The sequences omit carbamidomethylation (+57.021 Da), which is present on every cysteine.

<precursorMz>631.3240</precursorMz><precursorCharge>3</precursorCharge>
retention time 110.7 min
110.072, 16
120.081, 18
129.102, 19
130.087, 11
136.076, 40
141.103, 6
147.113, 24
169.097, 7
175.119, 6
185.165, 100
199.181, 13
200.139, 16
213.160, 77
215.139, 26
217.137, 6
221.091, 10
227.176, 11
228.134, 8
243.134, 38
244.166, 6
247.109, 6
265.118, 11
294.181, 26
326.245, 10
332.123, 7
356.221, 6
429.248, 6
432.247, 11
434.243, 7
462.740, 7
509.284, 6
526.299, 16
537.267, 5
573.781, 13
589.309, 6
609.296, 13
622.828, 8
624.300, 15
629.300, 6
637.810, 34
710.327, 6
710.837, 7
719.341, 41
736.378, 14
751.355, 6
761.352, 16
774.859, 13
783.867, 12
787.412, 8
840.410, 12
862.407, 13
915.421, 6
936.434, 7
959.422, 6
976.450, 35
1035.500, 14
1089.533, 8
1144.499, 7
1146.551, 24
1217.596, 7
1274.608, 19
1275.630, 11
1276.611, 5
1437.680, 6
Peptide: VLLEYGAGINTHSNEFK
Est. probability: 99%
Modifications: none; Calculated monoisotopic mass: 1890.9476 Da; Mass error: +1.4 ppm; Share of listed intensity explained: 79%; Bond coverage: 14 of 16; Measured neutral mass: 1890.950 Da; Residues the ladder does not order: V1-L2, N14-E15
What each peak is:
mz,ion
185.165,a2
213.160,b2
719.341,y13++
136.076,immonium Y
243.134,int. LE
976.450,y8
637.810,y12++
294.181,y2
215.139,int. LE-CO
1146.551,y10
147.113,y1
1274.608,y12
129.102,y1-H2O
120.081,immonium F
761.352,y6
200.139,int. IN-CO
110.072,immonium H
624.300,y5
609.296,y11++
862.407,y7
774.859,y14-H2O++
199.181,int. LL-CO
573.781,y10++
840.410,y15++
783.867,y14++
130.087,y1-NH3
227.176,int. LL
326.245,b3
221.091,int. YG
228.134,int. IN
1089.533,y9
710.837,y13-NH3++
1217.596,y11
1437.680,y13
356.221,int. LLE
629.300,y12-NH3++
959.422,y8-NH3
537.267,y4

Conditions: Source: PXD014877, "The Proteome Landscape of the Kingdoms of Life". The sample: organism: Gallus gallus; fraction: high-pH fraction 7. Proteins were digested with trypsin. Acquisition details: instrument Q Exactive, fragmentation HCD.